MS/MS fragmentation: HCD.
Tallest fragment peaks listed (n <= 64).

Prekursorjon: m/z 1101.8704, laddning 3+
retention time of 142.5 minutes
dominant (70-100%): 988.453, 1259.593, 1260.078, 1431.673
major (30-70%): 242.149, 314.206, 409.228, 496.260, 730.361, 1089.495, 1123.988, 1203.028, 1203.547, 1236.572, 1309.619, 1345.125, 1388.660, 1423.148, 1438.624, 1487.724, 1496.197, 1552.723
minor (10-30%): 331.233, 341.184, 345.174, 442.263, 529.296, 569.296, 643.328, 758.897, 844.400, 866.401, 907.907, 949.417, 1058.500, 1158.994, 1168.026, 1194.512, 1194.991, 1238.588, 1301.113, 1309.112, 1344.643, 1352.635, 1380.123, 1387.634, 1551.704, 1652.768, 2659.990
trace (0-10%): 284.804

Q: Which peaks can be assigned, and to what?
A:
409.228 y3 +PHR
496.260 y4 +S
643.328 y5 +F
730.361 y6 +S
844.400 y7 +N
988.453 y9 +GS
1089.495 y10 +T
1236.572 y11 +F
1438.624 y13 +SD
1551.704 y14 +L
1652.768 y15 +T
1123.988 y20^2+
1203.028 y22^2+ +AS
1259.593 y23^2+ +L
1309.112 y24^2+ +V
1344.643 y25^2+ +A
1431.673 y27^2+ +SS
314.206 b3 +SLL
442.263 b4 +Q
529.296 b5 +S
1158.994 y21-NH3^2+
1194.512 y22-NH3^2+
1423.148 y27-NH3^2+
1487.724 b29-H2O^2+
242.149 int. LQ
345.174 int. SSAV
1309.619 y24^2+ iso1

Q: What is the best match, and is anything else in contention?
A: SLLQSSAVLASNHTNQTLSDFTGSNSFSPHR
ID confidence: very strong, 99%

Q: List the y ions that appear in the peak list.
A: y3, y4, y5, y6, y7, y9, y10, y11, y13, y14, y15, y20, y22, y23, y24, y25 and y27.

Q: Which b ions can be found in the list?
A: b3, b4 and b5.